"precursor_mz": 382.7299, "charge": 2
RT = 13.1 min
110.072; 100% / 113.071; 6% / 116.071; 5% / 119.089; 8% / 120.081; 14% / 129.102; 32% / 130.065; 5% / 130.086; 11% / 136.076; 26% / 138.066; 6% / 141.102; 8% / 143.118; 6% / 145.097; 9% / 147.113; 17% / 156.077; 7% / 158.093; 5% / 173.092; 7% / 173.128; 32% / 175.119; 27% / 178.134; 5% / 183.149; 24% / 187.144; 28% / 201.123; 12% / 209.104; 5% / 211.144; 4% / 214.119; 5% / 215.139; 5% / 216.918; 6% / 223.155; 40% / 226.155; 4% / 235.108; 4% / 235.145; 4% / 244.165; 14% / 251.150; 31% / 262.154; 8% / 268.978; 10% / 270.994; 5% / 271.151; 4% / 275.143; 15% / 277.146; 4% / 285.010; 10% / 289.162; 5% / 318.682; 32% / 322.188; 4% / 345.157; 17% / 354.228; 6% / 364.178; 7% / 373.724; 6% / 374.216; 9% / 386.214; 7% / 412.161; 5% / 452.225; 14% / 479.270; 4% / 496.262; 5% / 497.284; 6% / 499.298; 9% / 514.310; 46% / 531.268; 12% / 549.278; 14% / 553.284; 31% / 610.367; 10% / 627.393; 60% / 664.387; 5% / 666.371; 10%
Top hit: HLGGRPK
Conf.: 55%
Other possibilities: HGLGRPK [20%]; none of these [25%]
Two adjacent residues could be the other way round.
Neutral mass: 763.445 Da
Peaks accounted for under the best match: 110.072 -> Imm-H; 129.102 -> y1-18; 130.086 -> y1-17; 147.113 -> y1; 223.155 -> a2; 226.155 -> y2-18; 244.165 -> y2; 251.150 -> b2; 271.151 -> internal-GGR; 373.724 -> parent-18^2; 374.216 -> parent-17^2; 497.284 -> y5-17; 514.310 -> y5; 610.367 -> y6-17; 627.393 -> y6

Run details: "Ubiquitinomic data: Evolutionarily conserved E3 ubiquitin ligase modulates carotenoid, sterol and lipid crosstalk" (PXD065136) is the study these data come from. Source organism: Phaffia rhodozyma. Cleaved with trypsin. Instrument used: Q Exactive HF-X. Fragmentation used: HCD.